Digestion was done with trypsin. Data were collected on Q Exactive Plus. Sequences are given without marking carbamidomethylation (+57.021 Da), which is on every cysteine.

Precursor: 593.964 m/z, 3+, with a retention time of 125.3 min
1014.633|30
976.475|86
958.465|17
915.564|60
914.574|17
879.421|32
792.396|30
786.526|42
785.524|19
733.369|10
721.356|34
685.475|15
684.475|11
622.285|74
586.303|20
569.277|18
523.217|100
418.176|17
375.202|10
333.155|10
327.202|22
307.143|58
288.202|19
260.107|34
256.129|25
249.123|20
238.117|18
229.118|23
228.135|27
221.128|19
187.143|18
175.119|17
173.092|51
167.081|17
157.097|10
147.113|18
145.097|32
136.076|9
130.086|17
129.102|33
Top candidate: AGMVLNFAPSAVVSECK
Confidence in the match: 99%
Modifications: only the fixed ones; Matched intensity: 62%; Bonds covered: 11 of 16; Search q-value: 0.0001; Measured neutral mass: 1778.870 Da
Fragment matches: [(147.11, "y1+ +K"), (307.14, "y2+ +C"), (523.22, "y4+ +SE"), (622.29, "y5+ +V"), (721.36, "y6+ +V"), (792.40, "y7+ +A"), (879.42, "y8+ +S"), (976.48, "y9+ +P"), (260.11, "b3+ +AGM"), (586.30, "b6+ +VLN"), (733.37, "b7+ +F"), (129.10, "y1-H2O+"), (130.09, "y1-NH3+"), (418.18, "y3-H2O+"), (958.47, "y9-H2O+"), (569.28, "b6-NH3+"), (228.14, "int. LN"), (238.12, "int. APS-H2O"), (256.13, "int. APS"), (327.20, "int. VLN"), (333.16, "int. NFA"), (375.20, "int. LNF")]